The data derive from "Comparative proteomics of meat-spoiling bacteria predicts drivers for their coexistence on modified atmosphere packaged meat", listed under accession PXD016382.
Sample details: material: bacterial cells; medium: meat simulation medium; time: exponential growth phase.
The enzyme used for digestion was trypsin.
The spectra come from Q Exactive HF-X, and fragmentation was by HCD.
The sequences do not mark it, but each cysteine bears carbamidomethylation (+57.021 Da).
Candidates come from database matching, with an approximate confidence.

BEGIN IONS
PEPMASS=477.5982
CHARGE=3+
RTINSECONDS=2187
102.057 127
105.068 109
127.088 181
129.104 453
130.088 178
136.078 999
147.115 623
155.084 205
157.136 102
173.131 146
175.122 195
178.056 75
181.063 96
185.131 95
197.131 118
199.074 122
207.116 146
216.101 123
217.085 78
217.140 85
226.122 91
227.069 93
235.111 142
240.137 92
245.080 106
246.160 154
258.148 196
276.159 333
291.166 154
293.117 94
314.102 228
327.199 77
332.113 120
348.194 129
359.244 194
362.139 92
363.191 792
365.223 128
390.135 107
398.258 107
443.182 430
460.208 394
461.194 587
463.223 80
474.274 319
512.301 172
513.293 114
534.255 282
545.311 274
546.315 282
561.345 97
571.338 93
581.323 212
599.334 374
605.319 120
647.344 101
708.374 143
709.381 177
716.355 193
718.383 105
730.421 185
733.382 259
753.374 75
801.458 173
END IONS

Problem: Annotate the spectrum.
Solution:
m/z 102.057: immonium E
m/z 129.104: y_1-H2O
m/z 130.088: y_1-NH3
m/z 147.115: y_1
m/z 291.166: b_6-H2O(2+)
m/z 363.191: y_3
m/z 398.258: b_4
m/z 512.301: b_5
m/z 571.338: a_6
m/z 581.323: b_6-H2O
m/z 599.334: b_6
m/z 605.319: y_5
m/z 716.355: y_6-NH3
m/z 733.382: y_6

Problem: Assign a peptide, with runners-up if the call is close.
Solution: RAGINSVQELTDK [99%]